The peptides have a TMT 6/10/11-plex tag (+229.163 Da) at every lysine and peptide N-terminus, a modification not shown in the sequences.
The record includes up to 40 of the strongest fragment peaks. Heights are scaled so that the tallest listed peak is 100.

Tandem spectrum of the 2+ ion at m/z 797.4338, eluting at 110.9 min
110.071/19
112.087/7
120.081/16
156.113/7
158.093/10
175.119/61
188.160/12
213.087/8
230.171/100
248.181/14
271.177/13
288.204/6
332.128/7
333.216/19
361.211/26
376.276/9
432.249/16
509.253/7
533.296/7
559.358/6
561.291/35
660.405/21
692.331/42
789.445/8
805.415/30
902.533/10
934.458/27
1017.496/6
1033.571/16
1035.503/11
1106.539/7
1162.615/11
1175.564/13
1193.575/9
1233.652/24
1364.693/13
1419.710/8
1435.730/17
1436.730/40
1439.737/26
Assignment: MAEMLETASILR
Est. probability: 99%
Alternatives: none in contention
Modifications: only the fixed ones
Formula: C65[13C]4H121N16[15N]O21S2
Precursor mass error: +3.9 ppm
Backbone bonds with an ion: 11 of 11
Precursor neutral mass: 1592.853 Da
Peptide ends: one end was not made by the enzyme
Order taken from the database: none
Identified fragments: immonium R-NH3 (112.087), y1-NH3 (158.093), y1 (175.119), cleaved tag (230.171), y2-NH3 (271.177), y2 (288.204), int AEM (332.128), a1 (333.216), b1 (361.211), b2 (432.249), a3 (533.296), y5 (559.358), b3 (561.291), y6 (660.405), b4 (692.331), y7 (789.445), b5 (805.415), y8 (902.533), b6 (934.458), b7-H2O (1017.496), y9 (1033.571), b7 (1035.503), b8 (1106.539), y10 (1162.615), b9-H2O (1175.564), b9 (1193.575), y11 (1233.652)

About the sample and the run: Material from Homo sapiens was analysed. The sample: strain: HUDEP2; material: cells; mixed conditions: wild type and HBB knockout. The sample was digested using trypsin. Instrument: LTQ Orbitrap, HCD.